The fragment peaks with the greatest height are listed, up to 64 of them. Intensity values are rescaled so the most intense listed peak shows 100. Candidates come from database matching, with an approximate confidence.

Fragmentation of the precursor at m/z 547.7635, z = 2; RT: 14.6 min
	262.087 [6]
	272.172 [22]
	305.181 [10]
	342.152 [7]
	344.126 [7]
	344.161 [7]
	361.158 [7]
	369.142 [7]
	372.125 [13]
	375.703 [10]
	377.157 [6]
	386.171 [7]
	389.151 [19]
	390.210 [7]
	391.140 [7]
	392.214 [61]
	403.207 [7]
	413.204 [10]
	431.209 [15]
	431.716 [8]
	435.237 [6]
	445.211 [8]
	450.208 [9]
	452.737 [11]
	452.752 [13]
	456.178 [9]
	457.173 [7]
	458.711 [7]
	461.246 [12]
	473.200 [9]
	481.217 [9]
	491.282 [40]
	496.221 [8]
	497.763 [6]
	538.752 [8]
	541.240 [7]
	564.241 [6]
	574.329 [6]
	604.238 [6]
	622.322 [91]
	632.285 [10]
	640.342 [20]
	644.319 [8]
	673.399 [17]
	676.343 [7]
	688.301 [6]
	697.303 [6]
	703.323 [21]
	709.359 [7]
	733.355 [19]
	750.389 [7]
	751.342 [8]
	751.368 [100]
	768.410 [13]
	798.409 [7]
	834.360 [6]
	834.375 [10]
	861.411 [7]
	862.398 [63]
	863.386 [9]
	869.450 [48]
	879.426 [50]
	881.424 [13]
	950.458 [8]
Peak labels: 305.181 = y3; 392.214 = y4; 491.282 = y5; 622.322 = y6; 751.368 = y7; 879.426 = y8; 950.458 = y9; 344.161 = b4; 473.200 = b5; 604.238 = b6; 733.355 = y7-H2O; 861.411 = y8-H2O; 862.398 = y8-NH3; 431.209 = y8-H2O^2+; 456.178 = b5-NH3; 538.752 = p-H2O^2+; 389.151 = internal QEM
Potential peptides:
- SGAQEMVSSAK | almost certain
Elemental formula: C43H75N13O18S
Calculated monoisotopic mass: 1093.5074 Da
Error: +4.6 ppm
Intensity explained: 53%
Bond coverage: 7 of 10
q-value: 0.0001
Source protein: Perilipin-3 (PLIN3, O60664)
Protein positions: 130-140
Organism: Homo sapiens
Neutral mass: 1093.512 Da
Cleavage: one end was not made by the enzyme
Stretches of unproven order: S1-G2, S9-K11

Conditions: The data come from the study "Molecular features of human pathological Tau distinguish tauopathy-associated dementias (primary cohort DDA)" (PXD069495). Sample source (organism): Homo sapiens. Recorded for this sample: material: cerebral cortex; clinical group: Alzheimer disease; extract: sarkosyl-insoluble fraction. The protein sample was treated with trypsin for digestion. Instrument: timsTOF Pro.